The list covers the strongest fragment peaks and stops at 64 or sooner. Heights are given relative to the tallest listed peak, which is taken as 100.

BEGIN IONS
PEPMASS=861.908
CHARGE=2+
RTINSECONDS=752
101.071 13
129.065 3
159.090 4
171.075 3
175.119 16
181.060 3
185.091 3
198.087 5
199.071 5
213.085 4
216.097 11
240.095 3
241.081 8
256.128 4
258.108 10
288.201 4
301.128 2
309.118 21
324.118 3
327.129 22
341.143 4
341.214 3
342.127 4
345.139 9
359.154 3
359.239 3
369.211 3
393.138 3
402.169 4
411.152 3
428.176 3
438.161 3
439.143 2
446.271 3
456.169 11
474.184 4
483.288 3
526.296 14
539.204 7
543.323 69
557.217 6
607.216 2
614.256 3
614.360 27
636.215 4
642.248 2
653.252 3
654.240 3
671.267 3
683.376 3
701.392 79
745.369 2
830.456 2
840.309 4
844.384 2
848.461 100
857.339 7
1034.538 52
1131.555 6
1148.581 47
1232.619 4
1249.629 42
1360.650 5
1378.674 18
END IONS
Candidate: ESQETNWFSAPSALR (99%)
Monoisotopic mass: 1721.8009 Da
Matched intensity: 85%
Bond coverage: 12 of 14
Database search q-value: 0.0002
Assigned peaks:
y8 848.461
y7 701.392
y5 543.323
y9 1034.538
y10 1148.581
y11 1249.629
y6 614.360
b3-H2O 327.129
y12 1378.674
y1 175.119
y5-NH3 526.296
imm(Q) 101.071
int SQ 216.097
b4-H2O 456.169
int QE 258.108
b3 345.139
b7-H2O 857.339
y10-NH3 1131.555
b5-H2O 557.217
y12-H2O 1360.650
int SQ-H2O 198.087
b2-H2O 199.071
b4 474.184
imm(W) 159.090
int QET-H2O 341.143
int SAP 256.128
y2 288.201
y7-H2O 683.376
y3 359.239
int PSAL 369.211
int QE-H2O 240.095
int QET 359.154
y4 446.271
b6-H2O 671.267
int PS 185.091
y8-H2O 830.456
int NW 301.128

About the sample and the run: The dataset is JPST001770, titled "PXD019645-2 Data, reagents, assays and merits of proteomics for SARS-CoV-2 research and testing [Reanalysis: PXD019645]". Protease for the digest: trypsin. The peptides were measured on Orbitrap Fusion Lumos.